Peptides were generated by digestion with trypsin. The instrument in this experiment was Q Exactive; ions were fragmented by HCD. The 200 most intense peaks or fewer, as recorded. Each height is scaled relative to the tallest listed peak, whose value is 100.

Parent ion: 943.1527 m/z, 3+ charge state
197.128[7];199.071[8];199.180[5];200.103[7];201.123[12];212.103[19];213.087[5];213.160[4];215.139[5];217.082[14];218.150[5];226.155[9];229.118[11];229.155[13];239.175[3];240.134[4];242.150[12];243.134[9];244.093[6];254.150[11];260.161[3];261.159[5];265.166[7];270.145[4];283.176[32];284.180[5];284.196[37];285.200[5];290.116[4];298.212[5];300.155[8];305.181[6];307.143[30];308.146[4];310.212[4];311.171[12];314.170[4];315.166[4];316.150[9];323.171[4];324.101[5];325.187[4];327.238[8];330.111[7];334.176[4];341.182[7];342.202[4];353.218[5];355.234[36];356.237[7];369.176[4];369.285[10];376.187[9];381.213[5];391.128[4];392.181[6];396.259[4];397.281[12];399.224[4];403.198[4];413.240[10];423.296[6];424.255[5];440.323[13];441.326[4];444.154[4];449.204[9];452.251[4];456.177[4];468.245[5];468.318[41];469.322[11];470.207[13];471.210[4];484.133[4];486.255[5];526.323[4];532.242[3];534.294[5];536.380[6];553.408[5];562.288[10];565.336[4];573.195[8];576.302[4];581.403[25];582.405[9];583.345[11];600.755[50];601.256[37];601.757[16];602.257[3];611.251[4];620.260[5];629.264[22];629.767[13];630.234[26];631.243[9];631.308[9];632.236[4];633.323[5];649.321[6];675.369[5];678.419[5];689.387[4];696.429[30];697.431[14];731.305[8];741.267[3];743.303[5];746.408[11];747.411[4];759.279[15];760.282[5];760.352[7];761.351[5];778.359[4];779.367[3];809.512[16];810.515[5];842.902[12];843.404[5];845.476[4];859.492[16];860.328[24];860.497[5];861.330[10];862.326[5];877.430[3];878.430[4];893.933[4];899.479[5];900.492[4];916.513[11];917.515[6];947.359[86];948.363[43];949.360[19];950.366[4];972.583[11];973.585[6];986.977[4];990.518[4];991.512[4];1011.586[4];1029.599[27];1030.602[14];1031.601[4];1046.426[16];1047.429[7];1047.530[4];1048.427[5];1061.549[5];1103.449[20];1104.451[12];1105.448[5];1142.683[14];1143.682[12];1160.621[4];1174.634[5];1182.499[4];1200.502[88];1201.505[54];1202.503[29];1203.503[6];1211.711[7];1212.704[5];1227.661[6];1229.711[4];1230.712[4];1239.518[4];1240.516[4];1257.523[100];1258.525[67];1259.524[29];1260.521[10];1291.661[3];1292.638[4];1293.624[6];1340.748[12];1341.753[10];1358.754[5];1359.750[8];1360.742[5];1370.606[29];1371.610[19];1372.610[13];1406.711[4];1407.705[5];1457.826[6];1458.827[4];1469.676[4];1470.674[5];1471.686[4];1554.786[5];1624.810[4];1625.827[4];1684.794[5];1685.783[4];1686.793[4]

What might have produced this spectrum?
LGIIAIDIYGLSEVIGPGVSTEC[+57.0215]YC[+57.0215]K
Reliability: secure

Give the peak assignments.
199.071 -> int. SE-H2O, 201.123 -> int. LS, 212.103 -> int. GPG, 213.160 -> int. VI, 217.082 -> int. SE, 229.118 -> int. ID, 254.150 -> int. PGV, 284.196 -> b3+, 285.200 -> b3+ iso1, 290.116 -> y2-NH3+, 298.212 -> int. IIA, 300.155 -> int. AID, 307.143 -> y2+, 308.146 -> y2+ iso1, 311.171 -> int. GPGV, 316.150 -> int. SEV, 324.101 -> int. C[+57.0215]Y, 325.187 -> int. IGPG, 334.176 -> int. IYG, 341.182 -> int. PGVS, 342.202 -> int. IDI, 355.234 -> int. GIIA, 356.237 -> int. GIIA iso1, 369.285 -> a4+, 391.128 -> int. TEC[+57.0215], 392.181 -> int. DIY, 397.281 -> b4+, 399.224 -> int. EVIG, 413.240 -> int. IAID, 440.323 -> a5+, 441.326 -> a5+ iso1, 449.204 -> int. DIYG, 468.318 -> b5+, 469.322 -> b5+ iso1, 470.207 -> y3+, 471.210 -> y3+ iso1, 484.133 -> int. C[+57.0215]YC[+57.0215], 553.408 -> a6+, 581.403 -> b6+, 582.405 -> b6+ iso1, 600.755 -> y10++, 601.256 -> y10++ iso1, 601.757 -> y10++ iso2, 602.257 -> y10++ iso3, 620.260 -> y11-H2O++, 629.264 -> y11++, 629.767 -> y11++ iso1, 630.234 -> y4+, 631.243 -> y4+ iso1, 678.419 -> b7-H2O+, 696.429 -> b7+, 697.431 -> b7+ iso1, 741.267 -> y5-H2O+, 759.279 -> y5+, 760.282 -> y5+ iso1, 809.512 -> b8+, 810.515 -> b8+ iso1, 860.328 -> y6+, 861.330 -> y6+ iso1, 862.326 -> y6+ iso2, 947.359 -> y7+, 948.363 -> y7+ iso1, 949.360 -> y7+ iso2, 950.366 -> y7+ iso3, 972.583 -> b9+, 973.585 -> b9+ iso1, 1011.586 -> b10-H2O+, 1029.599 -> b10+, 1030.602 -> b10+ iso1, 1031.601 -> b10+ iso2, 1046.426 -> y8+, 1047.429 -> y8+ iso1, 1048.427 -> y8+ iso2, 1103.449 -> y9+, 1104.451 -> y9+ iso1, 1105.448 -> y9+ iso2, 1142.683 -> b11+, 1143.682 -> b11+ iso1, 1182.499 -> y10-H2O+, 1200.502 -> y10+, 1201.505 -> y10+ iso1, 1202.503 -> y10+ iso2, 1203.503 -> y10+ iso3, 1211.711 -> b12-H2O+, 1212.704 -> b12-H2O+ iso1, 1229.711 -> b12+, 1230.712 -> b12+ iso1, 1239.518 -> y11-H2O+, 1240.516 -> y11-H2O+ iso1, 1257.523 -> y11+, 1258.525 -> y11+ iso1, 1259.524 -> y11+ iso2, 1260.521 -> y11+ iso3, 1340.748 -> b13-H2O+, 1341.753 -> b13-H2O+ iso1, 1358.754 -> b13+, 1359.750 -> b13+ iso1, 1360.742 -> b13+ iso2, 1370.606 -> y12+, 1371.610 -> y12+ iso1, 1372.610 -> y12+ iso2, 1457.826 -> b14+, 1458.827 -> b14+ iso1, 1469.676 -> y13+, 1470.674 -> y13+ iso1, 1471.686 -> y13+ iso2

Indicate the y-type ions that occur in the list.
y2, y3, y4, y5, y6, y7, y8, y9, y10, y11, y12 and y13.

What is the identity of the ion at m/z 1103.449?
Peak at m/z 1103.449, assigned y9+: the last 9 residues (GVSTECYCK), charge 1+.